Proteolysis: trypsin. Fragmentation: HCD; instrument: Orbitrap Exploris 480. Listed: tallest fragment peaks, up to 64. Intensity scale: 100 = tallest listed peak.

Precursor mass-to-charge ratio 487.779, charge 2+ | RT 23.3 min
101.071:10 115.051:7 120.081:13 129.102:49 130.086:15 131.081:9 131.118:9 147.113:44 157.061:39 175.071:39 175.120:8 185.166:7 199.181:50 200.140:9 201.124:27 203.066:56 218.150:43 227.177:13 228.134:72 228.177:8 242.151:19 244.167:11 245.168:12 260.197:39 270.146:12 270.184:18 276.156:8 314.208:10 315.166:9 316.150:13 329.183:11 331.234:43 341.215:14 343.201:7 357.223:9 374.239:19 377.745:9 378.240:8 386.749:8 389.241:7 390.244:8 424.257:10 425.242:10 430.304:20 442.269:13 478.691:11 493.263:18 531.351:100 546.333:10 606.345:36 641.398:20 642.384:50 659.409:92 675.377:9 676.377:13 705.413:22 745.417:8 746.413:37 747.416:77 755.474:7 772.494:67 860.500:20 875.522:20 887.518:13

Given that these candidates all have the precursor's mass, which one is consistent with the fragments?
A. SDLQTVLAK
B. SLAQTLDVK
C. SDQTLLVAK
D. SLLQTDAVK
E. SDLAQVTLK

Best fit: A
Matched b and y fragment ions: 11 for A, 3 for B, 7 for C, 5 for D and 8 for E.

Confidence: 0.99
Ion assignments: 531.35 = y5 | 659.41 = y6 | 772.49 = y7 | 203.07 = b2 | 642.38 = y6-NH3 | 129.10 = y1-H2O | 147.11 = y1 | 331.23 = y3 | 218.15 = y2 | 175.07 = a2 | 201.12 = y2-NH3 | 641.40 = y6-H2O | 430.30 = y4 | 242.15 = internal LQ | 130.09 = y1-NH3 | 316.15 = b3 | 887.52 = y8 | 442.27 = internal LQTV | 329.18 = internal QTV | 101.07 = Q immonium | 314.21 = y3-NH3 | 200.14 = y2-H2O | 377.75 = y7-H2O++ | 386.75 = y7++ | 378.24 = y7-NH3++